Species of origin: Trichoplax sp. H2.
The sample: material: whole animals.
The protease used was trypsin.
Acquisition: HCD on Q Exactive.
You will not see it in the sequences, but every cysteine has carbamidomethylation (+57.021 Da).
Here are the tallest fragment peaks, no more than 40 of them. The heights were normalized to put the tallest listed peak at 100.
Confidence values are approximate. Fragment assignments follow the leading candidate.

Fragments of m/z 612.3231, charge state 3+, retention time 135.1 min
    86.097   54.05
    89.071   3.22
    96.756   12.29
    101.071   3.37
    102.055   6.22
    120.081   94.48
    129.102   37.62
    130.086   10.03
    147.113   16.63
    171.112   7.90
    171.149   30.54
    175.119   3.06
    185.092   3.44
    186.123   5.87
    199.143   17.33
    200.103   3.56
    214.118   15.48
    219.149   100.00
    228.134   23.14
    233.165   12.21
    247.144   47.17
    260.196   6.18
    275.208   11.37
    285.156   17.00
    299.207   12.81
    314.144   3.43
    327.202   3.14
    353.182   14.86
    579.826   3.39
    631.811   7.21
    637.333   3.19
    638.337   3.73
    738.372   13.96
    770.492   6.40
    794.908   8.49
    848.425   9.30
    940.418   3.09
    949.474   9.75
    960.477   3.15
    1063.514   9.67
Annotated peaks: 219.149 = a(2), 120.081 = immonium F, 86.097 = immonium L/I, 247.144 = b(2), 129.102 = y(1)-H2O, 228.134 = internal IGG, 285.156 = internal GGVA, 147.113 = y(1), 214.118 = internal GGV, 738.372 = y(14)++, 275.208 = y(2), 130.086 = y(1)-NH3, 949.474 = y(8), 1063.514 = y(9), 848.425 = y(7), 794.908 = y(15)++, 171.112 = internal IG, 631.811 = y(11)++, 102.055 = immonium E, 200.103 = internal AQ, 314.144 = internal AQN, 101.071 = immonium Q, 327.202 = internal IGGV
Hits: {"VFIGGVAQNTSEDEIKK": "firm"}
Molecular formula: C80H131N21O28
Explained intensity: 78%
Bond coverage: 8 of 16
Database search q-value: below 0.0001
Protein match: RRM domain-containing protein (TRIADDRAFT_54175, B3RRB5)
Residues: 103-119
Measured neutral mass: 1833.947 Da